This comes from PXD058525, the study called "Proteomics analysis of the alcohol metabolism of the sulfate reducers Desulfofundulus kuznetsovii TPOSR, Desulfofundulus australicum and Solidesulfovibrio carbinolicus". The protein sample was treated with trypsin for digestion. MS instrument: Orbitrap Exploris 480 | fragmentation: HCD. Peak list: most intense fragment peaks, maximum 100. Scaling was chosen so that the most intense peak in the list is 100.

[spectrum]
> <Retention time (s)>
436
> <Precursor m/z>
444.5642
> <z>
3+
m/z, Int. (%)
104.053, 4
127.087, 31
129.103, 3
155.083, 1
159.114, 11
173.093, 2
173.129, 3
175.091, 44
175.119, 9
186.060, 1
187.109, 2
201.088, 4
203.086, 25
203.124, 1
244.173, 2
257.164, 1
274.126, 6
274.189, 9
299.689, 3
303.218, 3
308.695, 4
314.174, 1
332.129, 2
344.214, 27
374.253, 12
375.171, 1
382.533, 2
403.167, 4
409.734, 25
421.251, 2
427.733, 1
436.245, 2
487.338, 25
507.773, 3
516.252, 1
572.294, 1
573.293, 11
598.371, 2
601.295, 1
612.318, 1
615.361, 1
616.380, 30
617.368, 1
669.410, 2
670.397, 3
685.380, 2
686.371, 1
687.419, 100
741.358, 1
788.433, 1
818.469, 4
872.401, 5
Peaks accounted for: 175.119 (y1); 274.189 (y2); 601.295 (y5); 507.773 (y8 2+); 573.293 (y9 2+); 382.533 (y9 3+); 187.109 (b2); 257.164 (y2-NH3); 159.114 (a2); 104.053 (imm. M)
Suggested sequence: SVMEKRPDDVR - highly likely, 90%
Modifications: none
Chemical formula: C54H94N18O19S
Calculated mass: 1330.6663 Da
Share of listed intensity explained: 12%
Likely interfering peptide: AMAEIAKR, charge 2, m/z 445.25; its peaks: 203.086 (b2); 274.126 (b3); 303.218 (y2); 374.253 (y3); 403.167 (b4); 487.338 (y4); 516.252 (b5); 616.380 (y5); 687.419 (y6)